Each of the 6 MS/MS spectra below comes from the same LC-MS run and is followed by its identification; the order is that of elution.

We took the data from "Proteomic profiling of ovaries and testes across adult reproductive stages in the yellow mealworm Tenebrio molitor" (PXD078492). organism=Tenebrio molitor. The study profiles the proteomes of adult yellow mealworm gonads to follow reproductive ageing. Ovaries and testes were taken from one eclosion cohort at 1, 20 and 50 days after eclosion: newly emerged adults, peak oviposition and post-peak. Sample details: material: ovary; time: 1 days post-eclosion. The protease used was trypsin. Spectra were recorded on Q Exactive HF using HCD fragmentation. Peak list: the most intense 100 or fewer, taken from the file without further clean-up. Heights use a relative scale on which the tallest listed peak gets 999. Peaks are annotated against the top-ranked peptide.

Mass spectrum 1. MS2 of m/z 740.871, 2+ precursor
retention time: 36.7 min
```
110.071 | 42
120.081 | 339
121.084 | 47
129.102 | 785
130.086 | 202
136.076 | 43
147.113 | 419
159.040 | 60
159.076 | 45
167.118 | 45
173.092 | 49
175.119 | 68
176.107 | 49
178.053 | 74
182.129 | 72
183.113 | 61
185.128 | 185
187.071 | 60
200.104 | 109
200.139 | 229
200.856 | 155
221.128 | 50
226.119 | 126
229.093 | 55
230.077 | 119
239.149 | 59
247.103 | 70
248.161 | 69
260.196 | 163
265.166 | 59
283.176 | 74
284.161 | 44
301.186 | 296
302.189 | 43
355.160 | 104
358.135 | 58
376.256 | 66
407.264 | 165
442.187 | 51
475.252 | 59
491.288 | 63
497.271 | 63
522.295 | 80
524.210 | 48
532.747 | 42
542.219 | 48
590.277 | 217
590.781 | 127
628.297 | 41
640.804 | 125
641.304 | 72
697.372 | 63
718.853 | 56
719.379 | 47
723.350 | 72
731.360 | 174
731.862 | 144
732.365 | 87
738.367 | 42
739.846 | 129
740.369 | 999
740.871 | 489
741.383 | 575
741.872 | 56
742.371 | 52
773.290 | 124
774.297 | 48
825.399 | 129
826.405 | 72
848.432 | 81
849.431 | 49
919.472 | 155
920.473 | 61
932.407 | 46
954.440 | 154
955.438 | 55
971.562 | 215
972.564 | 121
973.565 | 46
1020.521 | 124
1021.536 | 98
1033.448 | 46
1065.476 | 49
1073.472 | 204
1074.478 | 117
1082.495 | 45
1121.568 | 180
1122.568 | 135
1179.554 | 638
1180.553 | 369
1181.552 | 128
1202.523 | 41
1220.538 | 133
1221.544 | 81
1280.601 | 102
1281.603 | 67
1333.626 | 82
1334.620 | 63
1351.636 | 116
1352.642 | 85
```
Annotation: 147.113 -> y1+ | 260.196 -> y2+ | 407.264 -> y3+ | 522.295 -> y4+ | 738.367 -> y6+ | 825.399 -> y7+ | 954.440 -> y8+ | 1082.495 -> y9+ | 1179.554 -> y10+ | 590.277 -> y10++ | 1280.601 -> y11+ | 640.804 -> y11++ | 1351.636 -> y12+ | 200.139 -> b2+ | 301.186 -> b3+ | 1073.472 -> b10+ | 1220.538 -> b11+ | 1333.626 -> b12+ | 129.102 -> y1-H2O+ | 130.086 -> y1-NH3+ | 1065.476 -> y9-NH3+ | 532.747 -> y9-H2O++ | 182.129 -> b2-H2O+ | 183.113 -> b2-NH3+ | 283.176 -> b3-H2O+ | 284.161 -> b3-NH3+ | 1202.523 -> b11-H2O+ | 731.360 -> precursor-H2O++ | 740.369 -> precursor++ | 173.092 -> int(AT) | 226.119 -> int(PQ) | 355.160 -> int(PQE) | 120.081 -> imm F | 121.084 -> imm F M+1 | 302.189 -> b3+ M+1 | 590.781 -> y10++ M+1 | 641.304 -> y11++ M+1 | 731.862 -> precursor-H2O++ M+1 | 732.365 -> precursor-H2O++ M+2 | 740.871 -> precursor++ M+1 | 826.405 -> y7+ M+1 | 955.438 -> y8+ M+1 | 1074.478 -> b10+ M+1 | 1180.553 -> y10+ M+1 | 1181.552 -> y10+ M+2 | 1221.544 -> b11+ M+1 | 1281.603 -> y11+ M+1 | 1334.620 -> b12+ M+1 | 1352.642 -> y12+ M+1
Leading candidate: KATPQESSEDFLK with an M+1 precursor (confidence 0.99)

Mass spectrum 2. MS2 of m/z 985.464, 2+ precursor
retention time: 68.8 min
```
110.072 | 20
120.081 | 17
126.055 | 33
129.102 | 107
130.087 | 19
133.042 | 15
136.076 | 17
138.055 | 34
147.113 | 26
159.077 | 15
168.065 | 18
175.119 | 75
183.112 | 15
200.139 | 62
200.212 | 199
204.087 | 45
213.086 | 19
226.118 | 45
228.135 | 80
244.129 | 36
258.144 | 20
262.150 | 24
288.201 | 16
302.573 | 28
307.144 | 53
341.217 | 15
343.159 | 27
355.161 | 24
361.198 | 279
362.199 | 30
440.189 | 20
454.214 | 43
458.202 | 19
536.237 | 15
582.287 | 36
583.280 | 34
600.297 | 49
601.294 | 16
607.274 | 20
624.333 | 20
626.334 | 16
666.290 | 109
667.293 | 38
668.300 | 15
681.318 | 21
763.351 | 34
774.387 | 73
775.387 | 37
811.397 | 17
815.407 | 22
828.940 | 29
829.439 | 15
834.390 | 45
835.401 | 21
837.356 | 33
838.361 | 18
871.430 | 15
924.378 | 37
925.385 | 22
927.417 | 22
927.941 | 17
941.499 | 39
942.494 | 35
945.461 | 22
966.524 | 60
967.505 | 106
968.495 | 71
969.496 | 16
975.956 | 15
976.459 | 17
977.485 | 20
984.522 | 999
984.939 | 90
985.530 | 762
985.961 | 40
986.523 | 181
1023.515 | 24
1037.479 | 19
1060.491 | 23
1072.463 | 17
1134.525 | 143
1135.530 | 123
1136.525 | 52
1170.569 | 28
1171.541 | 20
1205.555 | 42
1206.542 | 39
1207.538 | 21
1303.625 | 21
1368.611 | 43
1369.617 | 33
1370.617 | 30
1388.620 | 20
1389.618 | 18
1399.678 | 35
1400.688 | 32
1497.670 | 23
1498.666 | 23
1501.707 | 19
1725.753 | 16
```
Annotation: 147.113 -> y1+ | 307.144 -> y2+ | 454.214 -> y3+ | 666.290 -> y5+ | 837.356 -> y7+ | 924.378 -> y8+ | 1037.479 -> y9+ | 1134.525 -> y10+ | 1205.555 -> y11+ | 1368.611 -> y12+ | 1497.670 -> y13+ | 228.135 -> b2+ | 343.159 -> b3+ | 600.297 -> b5+ | 763.351 -> b6+ | 834.390 -> b7+ | 1399.678 -> b13+ | 129.102 -> y1-H2O+ | 130.087 -> y1-NH3+ | 582.287 -> b5-H2O+ | 583.280 -> b5-NH3+ | 1170.569 -> b11-H2O+ | 1171.541 -> b11-NH3+ | 200.139 -> a2+ | 975.956 -> precursor-NH3++ | 258.144 -> int(ISG) | 536.237 -> int(DKEY) | 120.081 -> imm F | 133.042 -> imm C(cam) | 136.076 -> imm Y | 667.293 -> y5+ M+1 | 668.300 -> y5+ M+2 | 835.401 -> b7+ M+1 | 838.361 -> y7+ M+1 | 925.385 -> y8+ M+1 | 976.459 -> precursor-NH3++ M+1 | 1135.530 -> y10+ M+1 | 1136.525 -> y10+ M+2 | 1369.617 -> y12+ M+1 | 1370.617 -> y12+ M+2 | 1400.688 -> b13+ M+1 | 1498.666 -> y13+ M+1
Leading candidate: NLDKEYAPISGNPDFC[Carbamidomethyl]K with an M+2 precursor (confidence 0.99)

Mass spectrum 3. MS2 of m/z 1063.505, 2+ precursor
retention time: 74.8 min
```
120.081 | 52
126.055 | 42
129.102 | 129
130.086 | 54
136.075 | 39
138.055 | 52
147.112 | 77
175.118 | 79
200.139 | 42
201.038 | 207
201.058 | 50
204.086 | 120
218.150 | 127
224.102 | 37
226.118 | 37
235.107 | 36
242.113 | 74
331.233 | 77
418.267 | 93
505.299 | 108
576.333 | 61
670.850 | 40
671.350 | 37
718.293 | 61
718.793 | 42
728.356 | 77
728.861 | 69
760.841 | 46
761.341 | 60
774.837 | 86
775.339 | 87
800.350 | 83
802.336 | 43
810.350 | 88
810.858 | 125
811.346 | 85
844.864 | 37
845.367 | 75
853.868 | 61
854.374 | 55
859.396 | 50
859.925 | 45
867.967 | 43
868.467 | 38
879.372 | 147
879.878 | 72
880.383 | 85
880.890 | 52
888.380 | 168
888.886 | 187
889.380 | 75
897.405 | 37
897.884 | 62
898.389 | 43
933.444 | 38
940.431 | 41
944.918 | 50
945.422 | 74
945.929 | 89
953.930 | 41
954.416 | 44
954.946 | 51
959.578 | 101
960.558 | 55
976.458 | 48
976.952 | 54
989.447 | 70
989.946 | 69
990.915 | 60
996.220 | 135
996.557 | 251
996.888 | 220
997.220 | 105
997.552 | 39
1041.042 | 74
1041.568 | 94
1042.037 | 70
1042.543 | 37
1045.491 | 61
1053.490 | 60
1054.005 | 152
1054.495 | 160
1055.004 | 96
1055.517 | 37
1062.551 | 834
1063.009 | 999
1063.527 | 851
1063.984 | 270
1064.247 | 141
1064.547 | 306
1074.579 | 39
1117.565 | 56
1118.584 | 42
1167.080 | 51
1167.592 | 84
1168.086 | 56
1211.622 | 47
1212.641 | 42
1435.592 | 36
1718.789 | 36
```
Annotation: 147.112 -> y1+ | 218.150 -> y2+ | 331.233 -> y3+ | 418.267 -> y4+ | 505.299 -> y5+ | 576.333 -> y6+ | 959.578 -> y9+ | 1074.579 -> y10+ | 670.850 -> y12++ | 728.356 -> y13++ | 859.396 -> y15++ | 976.458 -> y17++ | 1435.592 -> b12+ | 718.293 -> b12++ | 774.837 -> b13++ | 810.350 -> b14++ | 853.868 -> b15++ | 953.930 -> b17++ | 989.447 -> b18++ | 129.102 -> y1-H2O+ | 130.086 -> y1-NH3+ | 200.139 -> y2-H2O+ | 242.113 -> b3-H2O+ | 844.864 -> b15-H2O++ | 845.367 -> b15-NH3++ | 888.380 -> b16-H2O++ | 944.918 -> b17-H2O++ | 945.422 -> b17-NH3++ | 1053.490 -> precursor-H2O++ | 1054.005 -> precursor-NH3++ | 235.107 -> int(SF) | 120.081 -> imm F | 671.350 -> y12++ M+1 | 718.793 -> b12++ M+1 | 728.861 -> y13++ M+1 | 775.339 -> b13++ M+1 | 810.858 -> b14++ M+1 | 854.374 -> b15++ M+1 | 888.886 -> b16-H2O++ M+1 | 889.380 -> b16-H2O++ M+2 | 945.929 -> b17-NH3++ M+1 | 976.952 -> y17++ M+1 | 989.946 -> b18++ M+1
Leading candidate: ATSFFDDEHDRNLASSLAK with an M+2 precursor (confidence 0.99)

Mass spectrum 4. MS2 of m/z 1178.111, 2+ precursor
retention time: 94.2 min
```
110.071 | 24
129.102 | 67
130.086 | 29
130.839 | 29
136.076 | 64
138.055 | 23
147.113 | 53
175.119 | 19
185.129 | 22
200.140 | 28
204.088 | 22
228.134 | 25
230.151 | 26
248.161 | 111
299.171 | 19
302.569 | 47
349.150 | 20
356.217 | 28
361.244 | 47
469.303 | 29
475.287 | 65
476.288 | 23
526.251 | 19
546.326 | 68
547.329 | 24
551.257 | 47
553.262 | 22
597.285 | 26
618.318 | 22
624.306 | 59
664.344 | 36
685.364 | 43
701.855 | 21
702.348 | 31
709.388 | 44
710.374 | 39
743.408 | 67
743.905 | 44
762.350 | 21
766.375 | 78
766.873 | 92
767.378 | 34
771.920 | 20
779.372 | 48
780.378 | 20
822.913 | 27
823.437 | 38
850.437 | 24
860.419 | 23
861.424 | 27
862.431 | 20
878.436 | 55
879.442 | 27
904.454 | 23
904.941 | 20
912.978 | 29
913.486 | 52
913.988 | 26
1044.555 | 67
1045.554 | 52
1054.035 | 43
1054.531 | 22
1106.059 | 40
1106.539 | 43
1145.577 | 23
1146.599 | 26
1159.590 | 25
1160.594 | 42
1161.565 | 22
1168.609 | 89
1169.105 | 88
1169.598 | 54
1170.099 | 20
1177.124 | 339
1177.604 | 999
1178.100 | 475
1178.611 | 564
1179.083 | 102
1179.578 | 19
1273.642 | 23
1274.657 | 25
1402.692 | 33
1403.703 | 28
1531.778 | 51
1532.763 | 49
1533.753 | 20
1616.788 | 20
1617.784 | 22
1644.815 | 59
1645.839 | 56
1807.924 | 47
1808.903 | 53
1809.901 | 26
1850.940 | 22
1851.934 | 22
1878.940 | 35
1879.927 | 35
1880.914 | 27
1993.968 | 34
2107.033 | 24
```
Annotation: 147.113 -> y1+ | 248.161 -> y2+ | 361.244 -> y3+ | 475.287 -> y4+ | 546.326 -> y5+ | 709.388 -> y6+ | 912.978 -> y15++ | 185.129 -> b2+ | 685.364 -> b7+ | 1044.555 -> b10+ | 1145.577 -> b11+ | 1273.642 -> b12+ | 1402.692 -> b13+ | 701.855 -> b13++ | 766.375 -> b14++ | 1644.815 -> b15+ | 822.913 -> b15++ | 904.454 -> b16++ | 1878.940 -> b17+ | 129.102 -> y1-H2O+ | 130.086 -> y1-NH3+ | 230.151 -> y2-H2O+ | 1807.924 -> y15-NH3+ | 1850.940 -> a17+ | 1168.609 -> precursor-NH3++ | 299.171 -> int(ANL) | 349.150 -> int(YAN) | 136.076 -> imm Y | 476.288 -> y4+ M+1 | 547.329 -> y5+ M+1 | 766.873 -> b14++ M+1 | 767.378 -> b14++ M+2 | 913.486 -> y15++ M+1 | 913.988 -> y15++ M+2 | 1045.554 -> b10+ M+1 | 1169.105 -> precursor-NH3++ M+1 | 1169.598 -> precursor-NH3++ M+2 | 1170.099 -> precursor-NH3++ M+3 | 1403.703 -> b13+ M+1 | 1851.934 -> a17+ M+1
Leading candidate: AITAGDRPYVTQEELYANLTK with an M+2 precursor (confidence 0.99)

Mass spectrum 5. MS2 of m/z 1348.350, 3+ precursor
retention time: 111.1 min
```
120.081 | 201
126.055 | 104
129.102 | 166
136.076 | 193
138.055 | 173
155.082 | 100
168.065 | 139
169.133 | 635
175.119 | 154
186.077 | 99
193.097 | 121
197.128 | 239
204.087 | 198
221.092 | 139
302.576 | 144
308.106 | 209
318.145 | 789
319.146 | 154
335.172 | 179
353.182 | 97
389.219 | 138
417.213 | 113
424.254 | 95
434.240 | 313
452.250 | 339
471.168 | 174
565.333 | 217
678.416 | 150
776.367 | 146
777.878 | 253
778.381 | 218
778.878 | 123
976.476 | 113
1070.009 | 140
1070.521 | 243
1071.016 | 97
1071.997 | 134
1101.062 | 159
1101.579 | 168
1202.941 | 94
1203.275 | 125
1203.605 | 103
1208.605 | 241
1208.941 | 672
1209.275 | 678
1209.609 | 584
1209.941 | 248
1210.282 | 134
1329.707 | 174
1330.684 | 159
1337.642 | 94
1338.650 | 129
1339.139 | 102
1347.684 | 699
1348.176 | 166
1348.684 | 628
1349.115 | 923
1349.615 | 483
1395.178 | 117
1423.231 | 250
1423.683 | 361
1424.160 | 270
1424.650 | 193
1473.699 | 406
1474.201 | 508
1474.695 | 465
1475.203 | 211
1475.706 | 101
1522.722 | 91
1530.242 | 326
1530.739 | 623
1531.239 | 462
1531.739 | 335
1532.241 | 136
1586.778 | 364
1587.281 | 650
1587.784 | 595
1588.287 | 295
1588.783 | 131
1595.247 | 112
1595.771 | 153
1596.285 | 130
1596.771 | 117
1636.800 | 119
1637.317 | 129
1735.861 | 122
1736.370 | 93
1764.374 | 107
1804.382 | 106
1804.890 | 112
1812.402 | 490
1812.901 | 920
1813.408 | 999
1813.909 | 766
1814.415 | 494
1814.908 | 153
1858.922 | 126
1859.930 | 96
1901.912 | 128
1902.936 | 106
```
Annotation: 175.119 -> y1+ | 776.367 -> y6+ | 777.878 -> y13++ | 1337.642 -> y23++ | 1473.699 -> y26++ | 1530.242 -> y27++ | 1586.778 -> y28++ | 1812.402 -> y33++ | 221.092 -> b2+ | 318.145 -> b3+ | 417.213 -> b4+ | 193.097 -> a2+ | 389.219 -> a4+ | 353.182 -> int(PGPT) | 452.250 -> int(PGPTV) | 565.333 -> int(PGPTVI) | 136.076 -> imm Y | 319.146 -> b3+ M+1 | 778.381 -> y13++ M+1 | 778.878 -> y13++ M+2 | 1474.201 -> y26++ M+1 | 1474.695 -> y26++ M+2 | 1475.203 -> y26++ M+3 | 1530.739 -> y27++ M+1 | 1531.239 -> y27++ M+2 | 1531.739 -> y27++ M+3 | 1587.281 -> y28++ M+1 | 1587.784 -> y28++ M+2 | 1588.287 -> y28++ M+3 | 1812.901 -> y33++ M+1 | 1813.408 -> y33++ M+2 | 1813.909 -> y33++ M+3
Leading candidate: GYPVPGPTVILTGNGYTLLSQQTQPPQANRDENMQVR with an M+3 precursor (confidence 0.90)

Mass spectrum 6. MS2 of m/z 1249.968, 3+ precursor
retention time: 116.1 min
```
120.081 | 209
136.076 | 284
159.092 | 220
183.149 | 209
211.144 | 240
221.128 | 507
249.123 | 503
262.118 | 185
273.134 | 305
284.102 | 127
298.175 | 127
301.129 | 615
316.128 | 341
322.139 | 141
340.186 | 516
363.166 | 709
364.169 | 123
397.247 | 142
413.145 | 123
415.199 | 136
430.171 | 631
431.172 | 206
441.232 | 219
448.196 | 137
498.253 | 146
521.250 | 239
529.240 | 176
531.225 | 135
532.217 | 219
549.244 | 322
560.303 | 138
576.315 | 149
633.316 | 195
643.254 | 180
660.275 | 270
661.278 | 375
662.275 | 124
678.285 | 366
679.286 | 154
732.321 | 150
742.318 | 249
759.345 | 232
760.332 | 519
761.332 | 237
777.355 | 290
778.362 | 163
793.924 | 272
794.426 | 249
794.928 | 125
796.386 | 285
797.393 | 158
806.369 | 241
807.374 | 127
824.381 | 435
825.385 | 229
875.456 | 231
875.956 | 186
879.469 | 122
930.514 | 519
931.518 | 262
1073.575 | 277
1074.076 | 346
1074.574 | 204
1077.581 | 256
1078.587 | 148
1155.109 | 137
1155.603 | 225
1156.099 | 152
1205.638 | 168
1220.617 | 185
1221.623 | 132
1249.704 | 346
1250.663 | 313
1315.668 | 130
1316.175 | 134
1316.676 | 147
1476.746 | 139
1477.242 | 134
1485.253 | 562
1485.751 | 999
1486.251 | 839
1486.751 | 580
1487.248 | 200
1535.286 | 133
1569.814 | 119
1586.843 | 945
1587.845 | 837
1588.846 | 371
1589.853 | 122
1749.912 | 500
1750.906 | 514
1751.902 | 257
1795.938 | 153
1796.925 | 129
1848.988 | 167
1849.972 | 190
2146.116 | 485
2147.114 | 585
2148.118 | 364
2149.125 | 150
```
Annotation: 576.315 -> y5+ | 930.514 -> y8+ | 1077.581 -> y9+ | 1205.638 -> y10+ | 1586.843 -> y14+ | 793.924 -> y14++ | 1749.912 -> y15+ | 875.456 -> y15++ | 1848.988 -> y16+ | 2146.116 -> y19+ | 1073.575 -> y19++ | 1155.109 -> y20++ | 1315.668 -> y23++ | 1485.253 -> y26++ | 249.123 -> b2+ | 363.166 -> b3+ | 549.244 -> b4+ | 678.285 -> b5+ | 777.355 -> b6+ | 1569.814 -> y14-NH3+ | 1476.746 -> y26-NH3++ | 532.217 -> b4-NH3+ | 660.275 -> b5-H2O+ | 759.345 -> b6-H2O+ | 760.332 -> b6-NH3+ | 221.128 -> a2+ | 521.250 -> a4+ | 183.149 -> int(PL-CO) | 211.144 -> int(PL) | 262.118 -> int(FN) | 273.134 -> int(NW-CO) | 298.175 -> int(PSL) | 301.129 -> int(NW) | 316.128 -> int(WE) | 322.139 -> int(TGY) | 340.186 -> int(PLE) | 397.247 -> int(PSLV) | 415.199 -> int(WEV) | 430.171 -> int(NWE) | 441.232 -> int(PLET) | 448.196 -> int(FNW) | 498.253 -> int(PLETG) | 529.240 -> int(NWEV) | 560.303 -> int(PSLVY) | 120.081 -> imm F | 136.076 -> imm Y | 159.092 -> imm W | 364.169 -> b3+ M+1 | 431.172 -> int(NWE) M+1 | 661.278 -> b5-H2O+ M+1 | 679.286 -> b5+ M+1 | 761.332 -> b6-NH3+ M+1 | 778.362 -> b6+ M+1 | 794.426 -> y14++ M+1 | 794.928 -> y14++ M+2 | 875.956 -> y15++ M+1 | 931.518 -> y8+ M+1 | 1074.076 -> y19++ M+1 | 1074.574 -> y19++ M+2 | 1078.587 -> y9+ M+1 | 1155.603 -> y20++ M+1 | 1156.099 -> y20++ M+2 | 1316.175 -> y23++ M+1 | 1316.676 -> y23++ M+2 | 1477.242 -> y26-NH3++ M+1 | 1485.751 -> y26++ M+1 | 1486.251 -> y26++ M+2 | 1486.751 -> y26++ M+3 | 1587.845 -> y14+ M+1 | 1588.846 -> y14+ M+2 | 1589.853 -> y14+ M+3 | 1750.906 -> y15+ M+1 | 1751.902 -> y15+ M+2 | 2147.114 -> y19+ M+1 | 2148.118 -> y19+ M+2 | 2149.125 -> y19+ M+3
Leading candidate: TFNWEVPLETGYYPSLVYPNGLQFPTRPNFAK with an M+2 precursor (confidence 0.99)